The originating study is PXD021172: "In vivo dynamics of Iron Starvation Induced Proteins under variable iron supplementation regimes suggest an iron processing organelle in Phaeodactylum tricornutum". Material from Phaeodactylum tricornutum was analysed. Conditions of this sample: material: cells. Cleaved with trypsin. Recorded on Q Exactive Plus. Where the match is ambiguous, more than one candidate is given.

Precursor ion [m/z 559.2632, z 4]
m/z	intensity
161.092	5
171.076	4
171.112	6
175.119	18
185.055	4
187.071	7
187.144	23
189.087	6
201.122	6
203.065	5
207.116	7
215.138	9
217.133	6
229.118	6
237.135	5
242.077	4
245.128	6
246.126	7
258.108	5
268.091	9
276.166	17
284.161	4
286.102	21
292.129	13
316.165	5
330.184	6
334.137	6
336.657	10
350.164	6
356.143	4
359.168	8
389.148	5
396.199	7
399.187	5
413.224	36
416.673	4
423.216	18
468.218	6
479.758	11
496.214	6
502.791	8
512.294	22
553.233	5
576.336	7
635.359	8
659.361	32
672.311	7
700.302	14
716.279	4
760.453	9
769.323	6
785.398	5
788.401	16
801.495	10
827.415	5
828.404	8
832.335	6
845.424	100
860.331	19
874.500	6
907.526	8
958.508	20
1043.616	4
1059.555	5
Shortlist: {"GSDVHGFC[Carbamidomethyl]LDSTIGEFVHTR": "99%"}
Formula: C96H144N28O32S
Theoretical neutral mass: 2233.0222 Da
Mass error: +0.7 ppm
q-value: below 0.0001
From protein: fructose-bisphosphatase (PTTT1_LOCUS35814, A0A8J9X667)
Protein positions: 167-186
Organism: Phaeodactylum tricornutum
Neutral mass: 2233.024 Da
Order taken from the database: G1-H5, L9-S11
Ion assignments:
| m/z | ion |
|---|---|
| 161.092 | internal ST-CO |
| 171.076 | internal ST-H2O |
| 171.112 | internal IG |
| 175.119 | y1+ |
| 185.055 | internal SD-H2O |
| 187.071 | internal GE |
| 187.144 | internal TI-CO |
| 189.087 | internal ST |
| 201.122 | internal LD-CO |
| 203.065 | internal SD |
| 207.116 | y3++ |
| 215.138 | internal TI |
| 229.118 | internal LD |
| 237.135 | internal VH |
| 242.077 | b3-H2O+ |
| 276.166 | y2+ |
| 330.184 | y5++ |
| 334.137 | internal GEF |
| 389.148 | internal C[Carbamidomethyl]LD |
| 396.199 | y3-NH3+ |
| 413.224 | y3+ |
| 423.216 | y7++ |
| 468.218 | a5+ |
| 479.758 | y8++ |
| 496.214 | b5+ |
| 512.294 | y4+ |
| 553.233 | b6+ |
| 659.361 | y5+ |
| 672.311 | a7+ |
| 700.302 | b7+ |
| 788.401 | y6+ |
| 827.415 | y7-H2O+ |
| 828.404 | y7-NH3+ |
| 832.335 | a8+ |
| 845.424 | y7+ |
| 860.331 | b8+ |
| 958.508 | y8+ |
| 1059.555 | y9+ |